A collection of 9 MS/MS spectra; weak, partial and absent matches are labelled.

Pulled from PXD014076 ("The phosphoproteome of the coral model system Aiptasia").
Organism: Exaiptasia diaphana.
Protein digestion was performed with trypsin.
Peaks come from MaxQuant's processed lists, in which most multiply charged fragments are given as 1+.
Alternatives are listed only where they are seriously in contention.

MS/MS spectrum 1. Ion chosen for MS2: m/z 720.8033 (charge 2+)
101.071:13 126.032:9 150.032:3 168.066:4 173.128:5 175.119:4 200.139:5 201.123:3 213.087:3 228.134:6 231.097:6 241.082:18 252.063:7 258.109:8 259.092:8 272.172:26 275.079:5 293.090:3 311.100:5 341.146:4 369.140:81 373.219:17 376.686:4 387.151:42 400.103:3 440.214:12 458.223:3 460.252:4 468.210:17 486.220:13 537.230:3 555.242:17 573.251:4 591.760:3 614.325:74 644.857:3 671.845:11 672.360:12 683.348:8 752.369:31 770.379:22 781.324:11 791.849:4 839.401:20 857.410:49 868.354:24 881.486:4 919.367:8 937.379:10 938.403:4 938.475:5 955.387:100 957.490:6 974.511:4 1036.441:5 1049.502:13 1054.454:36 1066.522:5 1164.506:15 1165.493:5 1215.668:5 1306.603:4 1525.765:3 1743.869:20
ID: EEQVSSS[Phospho]PGSTPR
Match confidence: 99%
Alternative assignments: none close
Ion assignments:
175.119,y1
272.172,y2
373.219,y3
460.252,y4
614.325,y6
781.324,y7
868.354,y8
955.387,y9
1054.454,y10
591.760,y11++
259.092,b2
387.151,b3
486.220,b4
573.251,b5
683.348,y7-H3PO4
770.379,y8-H3PO4
857.410,y9-H3PO4
937.379,y9-H2O
1036.441,y10-H2O
1164.506,y11-H2O
1165.493,y11-NH3
241.082,b2-H2O
369.140,b3-H2O
468.210,b4-H2O
555.242,b5-H2O
231.097,a2
458.223,a4
200.139,QV-CO internal
228.134,QV internal
258.109,EQ internal
440.214,PGSTP internal
101.071,Imm-Q

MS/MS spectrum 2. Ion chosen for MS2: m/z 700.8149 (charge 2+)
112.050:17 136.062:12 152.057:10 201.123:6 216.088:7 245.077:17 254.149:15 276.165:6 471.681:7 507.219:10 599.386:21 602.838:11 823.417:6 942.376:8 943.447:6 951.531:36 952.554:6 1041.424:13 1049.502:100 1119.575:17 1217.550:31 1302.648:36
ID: LS[Phospho]APEGS[Phospho]PILTR
Match confidence: 90%
Alternative assignments: none close
Ion assignments:
276.165,y2
599.386,y5
823.417,y7
1049.502,y9
951.531,y9-H3PO4
254.149,b3-H3PO4

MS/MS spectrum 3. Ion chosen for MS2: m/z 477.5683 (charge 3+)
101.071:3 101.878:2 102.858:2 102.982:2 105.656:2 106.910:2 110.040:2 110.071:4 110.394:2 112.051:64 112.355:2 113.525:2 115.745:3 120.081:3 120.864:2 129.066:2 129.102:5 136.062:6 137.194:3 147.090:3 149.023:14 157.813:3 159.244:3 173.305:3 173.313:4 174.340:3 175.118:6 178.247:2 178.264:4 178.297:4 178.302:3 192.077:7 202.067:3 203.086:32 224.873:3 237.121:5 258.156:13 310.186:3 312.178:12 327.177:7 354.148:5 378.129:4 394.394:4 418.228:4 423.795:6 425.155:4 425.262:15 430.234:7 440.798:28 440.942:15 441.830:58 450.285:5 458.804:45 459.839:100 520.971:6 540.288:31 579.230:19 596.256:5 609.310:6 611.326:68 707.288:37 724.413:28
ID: RTS[Phospho]PGQLADIHR
Match confidence: 98%
Alternative assignments: none close
Ion assignments:
175.118,y1
312.178,y2
425.262,y3
540.288,y4
611.326,y5
724.413,y6
258.156,b2
425.155,b3
579.230,b5
707.288,b6
354.148,b6++
418.228,y7-NH3++
327.177,b3-H3PO4
609.310,b6-H3PO4
101.071,Imm-Q
110.071,Imm-H

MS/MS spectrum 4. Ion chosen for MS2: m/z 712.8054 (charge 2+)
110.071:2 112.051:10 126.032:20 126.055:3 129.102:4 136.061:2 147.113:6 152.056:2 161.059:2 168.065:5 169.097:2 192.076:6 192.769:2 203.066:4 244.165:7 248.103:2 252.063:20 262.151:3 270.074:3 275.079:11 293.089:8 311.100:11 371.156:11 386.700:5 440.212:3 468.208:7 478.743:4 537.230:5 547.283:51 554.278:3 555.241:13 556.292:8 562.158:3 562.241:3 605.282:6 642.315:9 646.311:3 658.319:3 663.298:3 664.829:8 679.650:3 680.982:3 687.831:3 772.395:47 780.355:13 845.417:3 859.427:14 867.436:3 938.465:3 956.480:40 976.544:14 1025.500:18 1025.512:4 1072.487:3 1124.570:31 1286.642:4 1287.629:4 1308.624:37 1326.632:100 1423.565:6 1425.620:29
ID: SDVS[Phospho]PSPQPSTSR
Match confidence: 99%
Alternative assignments: none close
Ion assignments:
262.151,y2
547.283,y5
772.395,y7
386.700,y7++
859.427,y8
956.480,y9
478.743,y9++
562.241,y10++
203.066,b2
658.319,y6-NH3
938.465,y9-H2O
1025.500,y10-H3PO4
1124.570,y11-H3PO4
371.156,b4-H3PO4
468.208,b5-H3PO4
555.241,b6-H3PO4
780.355,b8-H3PO4

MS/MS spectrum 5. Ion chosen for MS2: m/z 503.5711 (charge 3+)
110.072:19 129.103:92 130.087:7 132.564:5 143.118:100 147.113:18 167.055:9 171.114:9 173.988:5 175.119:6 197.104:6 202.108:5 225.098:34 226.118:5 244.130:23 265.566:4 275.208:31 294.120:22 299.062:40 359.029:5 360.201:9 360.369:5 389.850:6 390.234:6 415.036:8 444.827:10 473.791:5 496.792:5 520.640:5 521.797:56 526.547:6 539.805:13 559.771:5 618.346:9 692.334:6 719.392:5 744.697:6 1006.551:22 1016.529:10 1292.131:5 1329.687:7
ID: GISHS[Phospho]LDTDLDKK
Match confidence: 75%
Alternative assignments: GIS[Phospho]HSLDTDLDKK (25%)
Same sequence; the site is what is uncertain.
Ion assignments under the best match:
147.113,y1
275.208,y2
390.234,y3
618.346,y5
719.392,y6
360.201,y6++
171.114,b2
129.103,y1-H2O
130.087,y1-NH3
1016.529,y9-H3PO4
692.334,b7-H3PO4
143.118,a2
110.072,Imm-H

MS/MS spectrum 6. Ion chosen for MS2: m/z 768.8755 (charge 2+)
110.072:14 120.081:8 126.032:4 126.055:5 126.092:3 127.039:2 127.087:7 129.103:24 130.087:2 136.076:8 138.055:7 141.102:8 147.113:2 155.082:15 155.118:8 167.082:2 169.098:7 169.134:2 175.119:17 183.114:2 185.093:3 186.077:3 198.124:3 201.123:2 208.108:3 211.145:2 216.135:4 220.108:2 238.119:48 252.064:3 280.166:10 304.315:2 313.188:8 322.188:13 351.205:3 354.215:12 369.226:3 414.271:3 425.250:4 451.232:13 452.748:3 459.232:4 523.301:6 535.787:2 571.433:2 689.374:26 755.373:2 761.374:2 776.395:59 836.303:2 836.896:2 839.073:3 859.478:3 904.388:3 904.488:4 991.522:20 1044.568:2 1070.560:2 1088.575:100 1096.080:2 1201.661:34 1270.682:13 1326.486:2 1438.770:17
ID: APS[Phospho]LPSKPLDEFR
Match confidence: 99%
Alternative assignments: none close
Ion assignments:
175.119,y1
322.188,y2
451.232,y3
776.395,y6
904.488,y7
452.748,y7++
991.522,y8
1088.575,y9
1201.661,y10
169.098,b2
1070.560,y9-H2O
535.787,y9-H2O++
1270.682,y11-H3PO4
238.119,b3-H3PO4
351.205,b4-H3PO4
141.102,a2
167.082,PS-H2O internal
185.093,PS internal
198.124,SK-H2O internal
211.145,LP internal
216.135,SK internal
313.188,PSK internal
120.081,Imm-F

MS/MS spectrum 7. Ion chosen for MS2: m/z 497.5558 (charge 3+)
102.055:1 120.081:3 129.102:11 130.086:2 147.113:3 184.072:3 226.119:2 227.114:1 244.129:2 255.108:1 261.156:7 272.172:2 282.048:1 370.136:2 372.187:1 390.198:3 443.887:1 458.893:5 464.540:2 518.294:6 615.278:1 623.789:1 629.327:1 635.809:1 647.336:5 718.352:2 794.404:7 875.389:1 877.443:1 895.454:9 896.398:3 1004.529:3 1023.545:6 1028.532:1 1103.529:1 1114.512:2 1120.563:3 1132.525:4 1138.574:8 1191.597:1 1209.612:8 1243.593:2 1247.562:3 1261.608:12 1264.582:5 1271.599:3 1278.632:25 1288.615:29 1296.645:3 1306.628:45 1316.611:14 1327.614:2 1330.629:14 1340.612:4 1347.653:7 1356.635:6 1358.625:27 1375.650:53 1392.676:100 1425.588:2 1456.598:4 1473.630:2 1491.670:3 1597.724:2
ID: NS[Phospho]ADKTFEKENK
Match confidence: 99%
Alternative assignments: none close
Ion assignments:
147.113,y1
261.156,y2
390.198,y3
518.294,y4
647.336,y5
794.404,y6
895.454,y7
1023.545,y8
1138.574,y9
1209.612,y10
282.048,b2
129.102,y1-H2O
130.086,y1-NH3
244.129,y2-NH3
372.187,y3-H2O
629.327,y5-H2O
877.443,y7-H2O
1120.563,y9-H2O
1191.597,y10-H2O
1278.632,y11-H3PO4
184.072,b2-H3PO4
255.108,b3-H3PO4
370.136,b4-H3PO4
875.389,b8-H3PO4
1132.525,b10-H3PO4
623.789,b11-H3PO4++
102.055,Imm-E
120.081,Imm-F

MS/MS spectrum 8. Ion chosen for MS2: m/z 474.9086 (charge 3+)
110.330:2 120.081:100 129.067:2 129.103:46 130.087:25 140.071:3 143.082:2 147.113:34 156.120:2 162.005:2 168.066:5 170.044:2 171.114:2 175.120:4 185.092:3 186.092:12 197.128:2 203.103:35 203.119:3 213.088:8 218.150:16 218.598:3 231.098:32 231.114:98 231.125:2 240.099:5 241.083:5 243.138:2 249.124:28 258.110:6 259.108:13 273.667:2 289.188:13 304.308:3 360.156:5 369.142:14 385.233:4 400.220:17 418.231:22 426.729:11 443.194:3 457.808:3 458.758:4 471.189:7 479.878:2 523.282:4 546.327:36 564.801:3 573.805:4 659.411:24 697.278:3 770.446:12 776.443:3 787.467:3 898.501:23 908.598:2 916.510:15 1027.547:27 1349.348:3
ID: EFTEEQLKEAAK
Match confidence: 99%
Alternative assignments: none close
Ion assignments:
147.113,y1
218.150,y2
289.188,y3
418.231,y4
546.327,y5
273.667,y5++
659.411,y6
787.467,y7
916.510,y8
458.758,y8++
523.282,y9++
573.805,y10++
129.103,y1-H2O
130.087,y1-NH3
400.220,y4-H2O
770.446,y7-NH3
385.233,y7-H2O++
898.501,y8-H2O
1027.547,y9-H2O
564.801,y10-H2O++
259.108,b2-H2O
360.156,b3-H2O
249.124,a2
143.082,AA internal
203.103,TE-CO internal
213.088,TE-H2O internal
231.098,TE internal
240.099,EQ-H2O internal
258.110,EQ internal
120.081,Imm-F

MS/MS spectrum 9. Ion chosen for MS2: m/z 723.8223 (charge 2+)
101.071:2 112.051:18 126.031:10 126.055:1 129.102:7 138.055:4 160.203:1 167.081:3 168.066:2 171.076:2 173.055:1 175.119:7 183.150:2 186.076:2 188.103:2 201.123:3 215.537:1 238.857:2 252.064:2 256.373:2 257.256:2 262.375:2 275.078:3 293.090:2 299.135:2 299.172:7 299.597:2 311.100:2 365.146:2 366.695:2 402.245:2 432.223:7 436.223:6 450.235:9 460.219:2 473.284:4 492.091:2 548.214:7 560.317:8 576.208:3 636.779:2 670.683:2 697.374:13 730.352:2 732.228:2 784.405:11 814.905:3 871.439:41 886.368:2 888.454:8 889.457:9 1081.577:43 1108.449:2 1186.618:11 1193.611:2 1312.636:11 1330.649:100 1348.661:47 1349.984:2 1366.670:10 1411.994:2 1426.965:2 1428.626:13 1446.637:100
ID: [Gln->pyro-Glu]-QSS[Phospho]PISSHSANLR
Match confidence: 65%
Alternative assignments: [Gln->pyro-Glu]-QS[Phospho]SPISSHSANLR (35%)
Same sequence; the site is what is uncertain.
Ion assignments under the best match:
175.119,y1
402.245,y3
473.284,y4
560.317,y5
697.374,y6
784.405,y7
871.439,y8
436.223,y8++
1081.577,y10
576.208,b5
365.146,b4-H3PO4
171.076,a2
548.214,a5
1446.637,p
299.172,ANL internal
101.071,Imm-Q